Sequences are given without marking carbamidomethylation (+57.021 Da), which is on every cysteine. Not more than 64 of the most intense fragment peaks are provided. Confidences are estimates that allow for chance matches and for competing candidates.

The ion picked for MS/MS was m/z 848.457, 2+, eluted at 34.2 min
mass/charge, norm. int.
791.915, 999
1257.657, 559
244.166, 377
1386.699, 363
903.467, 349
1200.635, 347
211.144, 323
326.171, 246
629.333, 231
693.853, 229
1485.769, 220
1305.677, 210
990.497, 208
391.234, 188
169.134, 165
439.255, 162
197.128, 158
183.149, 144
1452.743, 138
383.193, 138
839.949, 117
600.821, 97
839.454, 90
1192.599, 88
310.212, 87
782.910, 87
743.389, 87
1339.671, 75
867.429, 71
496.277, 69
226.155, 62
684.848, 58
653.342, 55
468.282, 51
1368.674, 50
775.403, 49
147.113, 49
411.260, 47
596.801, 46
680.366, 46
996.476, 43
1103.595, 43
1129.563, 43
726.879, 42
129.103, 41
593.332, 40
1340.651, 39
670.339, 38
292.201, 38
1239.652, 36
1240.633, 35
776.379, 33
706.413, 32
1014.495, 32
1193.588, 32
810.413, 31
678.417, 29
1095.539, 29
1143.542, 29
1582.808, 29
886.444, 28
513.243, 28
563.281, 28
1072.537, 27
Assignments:
ion	m/z
y1-H2O	129.103
y1	147.113
int. PV-CO	169.134
a2	183.149
int. PV	197.128
b2	211.144
y2-H2O	226.155
y2	244.166
b3-H2O	292.201
b3	310.212
int. PVE	326.171
int. PVEG	383.193
y3	391.234
a4	411.260
b4	439.255
a5	468.282
b5	496.277
int. PSRGD	513.243
y5	563.281
b6	593.332
y11²⁺	600.821
y12²⁺	629.333
b13²⁺	653.342
a7	678.417
y13-H2O²⁺	684.848
y13²⁺	693.853
b7	706.413
b14²⁺	726.879
y14²⁺	743.389
b15²⁺	775.403
y15-H2O²⁺	782.910
y15²⁺	791.915
prec-H2O²⁺	839.454
prec-NH3²⁺	839.949
y8-NH3	886.444
y8	903.467
y9	990.497
y11	1200.635
y12-H2O	1239.652
y12-NH3	1240.633
y12	1257.657
b13	1305.677
y13	1386.699
b14	1452.743
y14	1485.769
y15	1582.808
Peptide candidates:
#1 IPVEGPLSPSRGDFPK, probability 99%
PTMs: none
Backbone bonds with an ion: 12 of 15

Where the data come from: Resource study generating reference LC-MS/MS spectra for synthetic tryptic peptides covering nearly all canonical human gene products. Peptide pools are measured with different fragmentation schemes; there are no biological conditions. The sample: run type: standard. MS2 fragmentation method: HCD. These are synthetic peptides, not a digest.